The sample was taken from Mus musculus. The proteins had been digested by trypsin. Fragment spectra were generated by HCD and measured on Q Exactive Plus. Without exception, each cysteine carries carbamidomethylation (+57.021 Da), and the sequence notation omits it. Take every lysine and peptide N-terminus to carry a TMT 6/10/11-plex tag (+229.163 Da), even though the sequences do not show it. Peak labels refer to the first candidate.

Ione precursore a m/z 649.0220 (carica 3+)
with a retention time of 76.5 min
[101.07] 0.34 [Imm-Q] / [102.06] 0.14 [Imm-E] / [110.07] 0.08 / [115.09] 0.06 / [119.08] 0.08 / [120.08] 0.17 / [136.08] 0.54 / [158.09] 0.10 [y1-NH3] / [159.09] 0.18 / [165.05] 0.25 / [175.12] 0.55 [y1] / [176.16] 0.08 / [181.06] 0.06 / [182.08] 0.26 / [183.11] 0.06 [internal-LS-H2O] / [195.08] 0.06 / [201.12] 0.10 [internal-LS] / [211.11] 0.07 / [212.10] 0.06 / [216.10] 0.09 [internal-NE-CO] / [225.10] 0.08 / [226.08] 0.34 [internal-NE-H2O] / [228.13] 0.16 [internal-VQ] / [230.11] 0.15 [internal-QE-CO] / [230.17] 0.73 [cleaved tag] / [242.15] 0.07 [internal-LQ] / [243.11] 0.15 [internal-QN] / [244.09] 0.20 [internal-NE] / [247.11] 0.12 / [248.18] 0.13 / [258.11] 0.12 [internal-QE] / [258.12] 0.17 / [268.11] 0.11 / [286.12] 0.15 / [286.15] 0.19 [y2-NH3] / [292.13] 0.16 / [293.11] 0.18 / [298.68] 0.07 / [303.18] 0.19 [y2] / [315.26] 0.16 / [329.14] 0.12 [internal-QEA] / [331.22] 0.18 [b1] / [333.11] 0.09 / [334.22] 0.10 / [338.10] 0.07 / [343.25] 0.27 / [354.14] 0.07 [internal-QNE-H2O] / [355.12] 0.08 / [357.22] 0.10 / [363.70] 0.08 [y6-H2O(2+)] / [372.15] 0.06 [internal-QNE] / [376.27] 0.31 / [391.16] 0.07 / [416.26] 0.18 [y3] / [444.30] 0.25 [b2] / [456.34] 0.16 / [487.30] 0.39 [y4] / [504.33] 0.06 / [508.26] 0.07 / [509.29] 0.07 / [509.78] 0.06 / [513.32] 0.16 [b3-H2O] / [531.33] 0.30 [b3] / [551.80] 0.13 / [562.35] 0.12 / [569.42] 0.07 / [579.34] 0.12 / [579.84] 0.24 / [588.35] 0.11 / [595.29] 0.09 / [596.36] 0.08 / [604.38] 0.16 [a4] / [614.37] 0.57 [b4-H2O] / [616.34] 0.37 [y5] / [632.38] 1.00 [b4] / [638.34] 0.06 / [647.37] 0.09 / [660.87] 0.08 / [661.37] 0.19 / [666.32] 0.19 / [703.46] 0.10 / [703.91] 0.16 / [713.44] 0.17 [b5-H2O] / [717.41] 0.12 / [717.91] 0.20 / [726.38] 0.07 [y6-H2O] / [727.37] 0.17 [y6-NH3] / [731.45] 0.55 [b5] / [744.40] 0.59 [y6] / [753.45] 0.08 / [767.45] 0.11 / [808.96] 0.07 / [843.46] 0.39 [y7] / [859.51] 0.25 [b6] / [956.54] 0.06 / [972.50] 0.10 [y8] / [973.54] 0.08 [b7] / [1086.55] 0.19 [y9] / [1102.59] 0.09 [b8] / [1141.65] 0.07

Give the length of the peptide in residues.
Residues: 15.

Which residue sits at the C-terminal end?
R = arginine.

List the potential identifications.
TLSTVQNEVQEALQR
Confidence: near certain, 99%
Lower-ranked matches: n/a

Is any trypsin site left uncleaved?
Missed cleavages: none.